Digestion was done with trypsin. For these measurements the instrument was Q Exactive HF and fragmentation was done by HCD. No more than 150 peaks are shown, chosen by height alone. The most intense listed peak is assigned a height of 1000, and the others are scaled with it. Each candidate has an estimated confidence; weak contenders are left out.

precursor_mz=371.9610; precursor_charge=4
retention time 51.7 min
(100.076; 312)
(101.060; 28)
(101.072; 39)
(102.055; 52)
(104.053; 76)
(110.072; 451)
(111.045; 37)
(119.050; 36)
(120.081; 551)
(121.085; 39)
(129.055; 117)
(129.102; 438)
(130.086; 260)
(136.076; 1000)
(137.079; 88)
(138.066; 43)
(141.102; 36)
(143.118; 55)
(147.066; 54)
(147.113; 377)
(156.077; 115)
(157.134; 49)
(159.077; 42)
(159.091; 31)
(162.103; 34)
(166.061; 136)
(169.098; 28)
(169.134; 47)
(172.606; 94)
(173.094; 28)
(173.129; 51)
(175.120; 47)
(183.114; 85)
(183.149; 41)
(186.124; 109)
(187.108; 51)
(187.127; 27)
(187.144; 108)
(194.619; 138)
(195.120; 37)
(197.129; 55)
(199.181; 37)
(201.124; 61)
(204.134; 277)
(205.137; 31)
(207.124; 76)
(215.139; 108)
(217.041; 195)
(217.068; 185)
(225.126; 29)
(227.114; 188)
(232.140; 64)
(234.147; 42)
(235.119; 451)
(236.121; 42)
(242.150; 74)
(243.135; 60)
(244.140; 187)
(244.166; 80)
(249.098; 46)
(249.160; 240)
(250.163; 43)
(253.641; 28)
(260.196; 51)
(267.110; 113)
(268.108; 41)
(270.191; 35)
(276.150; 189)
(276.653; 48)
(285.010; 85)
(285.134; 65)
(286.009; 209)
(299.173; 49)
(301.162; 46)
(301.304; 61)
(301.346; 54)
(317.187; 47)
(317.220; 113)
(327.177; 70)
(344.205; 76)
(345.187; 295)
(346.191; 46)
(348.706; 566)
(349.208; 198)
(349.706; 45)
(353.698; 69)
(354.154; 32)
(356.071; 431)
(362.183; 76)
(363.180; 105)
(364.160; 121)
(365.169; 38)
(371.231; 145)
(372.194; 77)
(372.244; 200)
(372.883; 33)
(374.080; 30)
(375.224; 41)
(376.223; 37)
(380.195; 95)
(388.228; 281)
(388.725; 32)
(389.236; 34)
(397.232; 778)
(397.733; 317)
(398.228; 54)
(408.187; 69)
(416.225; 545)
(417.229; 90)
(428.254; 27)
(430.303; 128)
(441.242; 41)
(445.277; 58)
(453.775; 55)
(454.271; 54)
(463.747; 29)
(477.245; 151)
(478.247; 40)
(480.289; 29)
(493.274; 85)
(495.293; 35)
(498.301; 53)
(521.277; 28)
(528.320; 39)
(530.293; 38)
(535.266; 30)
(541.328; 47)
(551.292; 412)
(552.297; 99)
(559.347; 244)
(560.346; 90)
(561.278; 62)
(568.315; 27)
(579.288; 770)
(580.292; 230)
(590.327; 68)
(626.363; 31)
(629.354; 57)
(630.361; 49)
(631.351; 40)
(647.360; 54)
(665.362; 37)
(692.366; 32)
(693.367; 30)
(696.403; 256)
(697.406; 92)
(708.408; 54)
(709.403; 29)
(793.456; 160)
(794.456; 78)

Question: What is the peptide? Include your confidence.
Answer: SRTAYLPHELLGK
Certainty: 0.99

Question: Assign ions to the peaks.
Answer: y1 at 147.113, y2 at 204.134, y3 at 317.220, y4 at 430.303, y5 at 559.347, y6 at 696.403, y6^2 at 348.706, y7 at 793.456, y7^2 at 397.232, y8^2 at 453.775, b2 at 244.140, b3 at 345.187, b4 at 416.225, b5 at 579.288, b6 at 692.366, b8^2 at 463.747, y1-H2O at 129.102, y1-NH3 at 130.086, y2-H2O at 186.124, y2-NH3 at 187.108, y7-H2O^2 at 388.228, b2-NH3 at 227.114, b3-H2O at 327.177, b5-H2O at 561.278, a5 at 551.292, internal PH-CO at 207.124, internal EL-CO at 215.139, internal PH at 235.119, internal EL at 243.135, internal HE-H2O at 249.098, internal HE at 267.110, internal HEL-H2O at 362.183, internal PHE at 364.160, internal HEL at 380.195, internal LPHE at 477.245, internal HELL at 493.274, internal PHELL at 590.327, imm E at 102.055, imm H at 110.072, imm Y at 136.076, imm Y 13C at 137.079, y2-H2O 13C at 187.127, y2 13C at 205.137, internal PH 13C at 236.121, b3 13C at 346.191, y6^2 13C at 349.208, y7^2 13C at 397.733, b4 13C at 417.229, internal LPHE 13C at 478.247, a5 13C at 552.297, y5 13C at 560.346, b5 13C at 580.292, y6 13C at 697.406, y7 13C at 794.456

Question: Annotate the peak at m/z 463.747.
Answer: m/z 463.747: b8^2, the first 8 residues (SRTAYLPH), charge 2+.

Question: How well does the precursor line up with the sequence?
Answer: Calculated m/z 371.9610 implies an error of +0.1 ppm.

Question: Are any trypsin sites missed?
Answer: Uncut after R2; total 1.